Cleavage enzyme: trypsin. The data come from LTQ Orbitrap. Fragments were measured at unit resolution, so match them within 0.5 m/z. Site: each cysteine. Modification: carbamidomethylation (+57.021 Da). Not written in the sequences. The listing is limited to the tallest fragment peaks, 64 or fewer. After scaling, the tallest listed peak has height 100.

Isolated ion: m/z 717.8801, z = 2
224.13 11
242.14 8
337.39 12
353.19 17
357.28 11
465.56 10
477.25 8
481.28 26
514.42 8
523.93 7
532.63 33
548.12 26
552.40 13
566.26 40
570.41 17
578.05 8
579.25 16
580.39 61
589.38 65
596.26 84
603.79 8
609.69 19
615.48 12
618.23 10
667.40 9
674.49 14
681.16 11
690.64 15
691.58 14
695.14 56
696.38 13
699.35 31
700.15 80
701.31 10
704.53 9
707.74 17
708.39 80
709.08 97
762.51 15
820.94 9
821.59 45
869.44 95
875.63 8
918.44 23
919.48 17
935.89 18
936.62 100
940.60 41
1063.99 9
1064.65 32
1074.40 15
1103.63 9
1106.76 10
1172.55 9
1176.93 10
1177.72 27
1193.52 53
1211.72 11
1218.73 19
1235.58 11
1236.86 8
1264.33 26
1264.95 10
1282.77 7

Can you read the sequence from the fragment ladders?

The precursor ion at m/z 717.8801 carries charge 2+, so its neutral mass is 1433.746 Da.

Series: y; read from: C-terminus; start: water plus a proton (19.018):
y? 224.13: +205.11 = a gap (residues unknown)
y? 337.39: +113.26 = L/I
y? 580.39: +243.00 = perhaps D + K/Q, or E + N, or G + W, or R + S (order unknown)
y? 708.39: +128.00 = K/Q
y? 821.59: +113.20 = L/I
y? 936.62: +115.03 = D
y? 1064.65: +128.03 = K/Q
y? 1177.72: +113.07 = L/I
End of the y ladder to MH+: 257.03 = perhaps A + W, or C(+57.02) + P, or E + K/Q, or R + T (order unknown)

b series, reading in from the N-terminus, initial value a proton (1.007):
b? 1211.72: +1210.71 = a gap (residues unknown)
b? 1282.77: +71.05 = A
Last b -> MH+ - H2O (whole peptide): 133.97 = a gap (residues unknown)

These steps get as far as <gap 257.03>L(K/Q)DL(K/Q)<gap 243.00>LA<gap 133.97>, leaving the gaps open. Each L may be isoleucine.

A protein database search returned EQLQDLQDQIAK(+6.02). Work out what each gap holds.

257.03: EQ, 257.101 by calculation
243.00: DQ, 243.086 by calculation
133.97: K(+6.02), 134.115 by calculation
Total: 1433.746 Da calculated, 1433.746 Da from the precursor.

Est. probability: 99%
Annotated peaks:
m/z 224.13: y2
m/z 337.39: y3
m/z 353.19: b3-H2O
m/z 481.28: b4-H2O
m/z 523.93: y9-H2O++
m/z 580.39: y5
m/z 589.38: y10++
m/z 596.26: b5-H2O
m/z 708.39: y6
m/z 709.08: prec-H2O++
m/z 821.59: y7
m/z 936.62: y8
m/z 1064.65: y9
m/z 1177.72: y10
m/z 1211.72: b10
m/z 1282.77: b11